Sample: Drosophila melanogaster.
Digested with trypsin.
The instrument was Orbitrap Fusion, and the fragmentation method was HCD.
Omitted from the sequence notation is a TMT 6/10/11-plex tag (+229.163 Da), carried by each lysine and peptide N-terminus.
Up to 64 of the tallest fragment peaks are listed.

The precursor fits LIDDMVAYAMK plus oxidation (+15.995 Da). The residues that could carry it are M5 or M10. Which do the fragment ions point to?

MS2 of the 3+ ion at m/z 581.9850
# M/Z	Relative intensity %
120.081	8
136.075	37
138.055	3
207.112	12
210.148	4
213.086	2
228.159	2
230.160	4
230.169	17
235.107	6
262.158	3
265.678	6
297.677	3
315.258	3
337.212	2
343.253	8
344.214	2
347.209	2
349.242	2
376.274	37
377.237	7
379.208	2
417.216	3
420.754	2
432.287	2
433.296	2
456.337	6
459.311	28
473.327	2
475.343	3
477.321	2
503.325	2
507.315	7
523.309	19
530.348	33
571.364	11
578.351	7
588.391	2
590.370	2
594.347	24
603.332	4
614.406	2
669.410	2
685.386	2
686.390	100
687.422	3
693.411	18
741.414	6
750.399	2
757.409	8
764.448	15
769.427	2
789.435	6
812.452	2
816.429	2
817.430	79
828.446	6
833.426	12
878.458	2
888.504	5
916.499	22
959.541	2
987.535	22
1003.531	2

The modified residue is M10: LIDDMVAYAM[Oxidation]K. Checked against y3 at 594.347, b5 at 817.430 and b6 at 916.499: M10 fits, no fit for M5.

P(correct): 0.99
Annotated peaks:
136.075,imm(Y)
207.112,int AY-CO
230.160,y2-CH4SO(2+)
230.169,whole tag
235.107,int AY
262.158,y2(2+)
265.678,y3-CH4SO(2+)
297.677,y3(2+)
315.258,a1
343.253,b1
347.209,y4-CH4SO(2+)
376.274,y1
379.208,y4(2+)
456.337,b2
459.311,y2-CH4SO
523.309,y2
530.348,y3-CH4SO
571.364,b3
594.347,y3
686.390,b4
693.411,y4-CH4SO
757.409,y4
764.448,y5-CH4SO
789.435,a5
817.430,b5
828.446,y5
888.504,a6
916.499,b6
959.541,a7
987.535,b7